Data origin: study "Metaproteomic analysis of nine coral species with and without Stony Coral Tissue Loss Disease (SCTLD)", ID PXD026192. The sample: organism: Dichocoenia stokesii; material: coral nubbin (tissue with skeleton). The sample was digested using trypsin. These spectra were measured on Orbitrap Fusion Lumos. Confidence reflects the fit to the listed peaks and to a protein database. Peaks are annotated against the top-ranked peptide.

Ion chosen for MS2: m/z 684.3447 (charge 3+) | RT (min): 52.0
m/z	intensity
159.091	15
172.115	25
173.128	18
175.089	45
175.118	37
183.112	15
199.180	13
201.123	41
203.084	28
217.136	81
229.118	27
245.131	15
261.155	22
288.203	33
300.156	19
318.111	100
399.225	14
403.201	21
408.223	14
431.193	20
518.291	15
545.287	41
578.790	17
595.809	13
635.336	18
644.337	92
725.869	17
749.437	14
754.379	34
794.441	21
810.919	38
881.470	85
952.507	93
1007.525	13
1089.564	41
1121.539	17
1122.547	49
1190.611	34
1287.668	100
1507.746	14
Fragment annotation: 175.089 -> a2 | 175.118 -> y1 | 201.123 -> DL-CO internal | 203.084 -> b2 | 229.118 -> DL internal | 288.203 -> y2 | 300.156 -> ADL internal | 318.111 -> b3 | 399.225 -> DLLG internal | 403.201 -> a4 | 431.193 -> b4 | 518.291 -> y4 | 545.287 -> y9²⁺ | 595.809 -> y10²⁺ | 635.336 -> y11-H2O²⁺ | 644.337 -> y11²⁺ | 725.869 -> y12²⁺ | 754.379 -> y13²⁺ | 794.441 -> y6 | 810.919 -> y14²⁺ | 881.470 -> y7 | 952.507 -> y8 | 1089.564 -> y9 | 1190.611 -> y10 | 1287.668 -> y11 | 1507.746 -> y13
Interpretation: MADLLGYPTHASYITELR
Estimated probability: 99%
Calculated monoisotopic mass: 2050.0194 Da | Precursor mass error: -3.5 ppm | Matched intensity: 76% | Bond coverage: 14 of 17 | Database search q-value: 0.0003 | Neutral mass: 2050.012 Da | Residues the ladder does not order: M1-A2, Y13-I14, T15-E16